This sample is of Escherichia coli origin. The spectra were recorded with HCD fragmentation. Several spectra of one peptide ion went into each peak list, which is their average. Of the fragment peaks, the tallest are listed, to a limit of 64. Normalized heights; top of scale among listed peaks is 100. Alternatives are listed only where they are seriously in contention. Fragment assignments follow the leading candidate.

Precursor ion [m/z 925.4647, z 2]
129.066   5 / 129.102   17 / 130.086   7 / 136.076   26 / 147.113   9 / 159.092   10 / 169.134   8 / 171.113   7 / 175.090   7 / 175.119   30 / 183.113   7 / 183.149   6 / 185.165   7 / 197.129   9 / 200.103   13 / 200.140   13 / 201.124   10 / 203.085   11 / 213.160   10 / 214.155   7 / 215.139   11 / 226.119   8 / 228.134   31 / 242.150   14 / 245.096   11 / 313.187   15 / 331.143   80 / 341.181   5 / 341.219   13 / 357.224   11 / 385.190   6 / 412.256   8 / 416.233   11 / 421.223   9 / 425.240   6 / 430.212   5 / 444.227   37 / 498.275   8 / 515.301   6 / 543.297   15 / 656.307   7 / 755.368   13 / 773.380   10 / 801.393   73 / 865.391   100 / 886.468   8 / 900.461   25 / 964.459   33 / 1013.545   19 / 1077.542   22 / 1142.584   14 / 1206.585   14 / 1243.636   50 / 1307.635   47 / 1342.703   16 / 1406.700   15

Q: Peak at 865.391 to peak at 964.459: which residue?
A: The residue matching the gap of 99.068 is valine (V), residue mass 99.068.

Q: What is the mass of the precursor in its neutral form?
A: The expression (m/z − 1.00728) × 2 evaluates to 1848.915 Da.

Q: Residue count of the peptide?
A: The peptide is 16 residues long.

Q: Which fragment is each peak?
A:
- 175.119: y1 +R
- 421.223: y3 +M[Oxidation]V
- 865.391: y7
- 964.459: y8 +V
- 1077.542: y9 +L
- 1206.585: y10 +E
- 1307.635: y11 +T
- 1406.700: y12 +V
- 203.085: b2 +MA
- 331.143: b3 +Q
- 444.227: b4 +L
- 543.297: b5 +V
- 773.380: b7 +TE
- 886.468: b8 +L
- 357.224: y3-64
- 801.393: y7-64
- 900.461: y8-64
- 1013.545: y9-64
- 1142.584: y10-64
- 1243.636: y11-64
- 1342.703: y12-64
- 175.090: a2
- 416.233: a4
- 515.301: a5
- 169.134: internal VP-28
- 183.113: internal VT-18
- 185.165: internal LV-28
- 197.129: internal VP
- 200.103: internal AQ
- 201.124: internal VT
- 213.160: internal LV
- 214.155: internal QL-28
- 242.150: internal QL
- 313.187: internal AQL
- 341.219: internal QLV
- 412.256: internal AQLV

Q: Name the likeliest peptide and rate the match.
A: MAQLVTELVPTMDM[Oxidation]VR (prob. 0.90); else MAQLVTELVPTM[Oxidation]DMVR (prob. 0.10)
The site of the modification is ambiguous.

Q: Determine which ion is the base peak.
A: The peak at m/z 865.391 is y7: the last 7 residues (PTMDMVR), charge 1+.

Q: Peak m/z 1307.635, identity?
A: It is y11 at m/z 1307.635: the last 11 residues (TELVPTMDMVR), charge 1+.

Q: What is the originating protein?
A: Glutamate-1-semialdehyde 2,1-aminomutase (hemL, P23893), residues 95 to 110.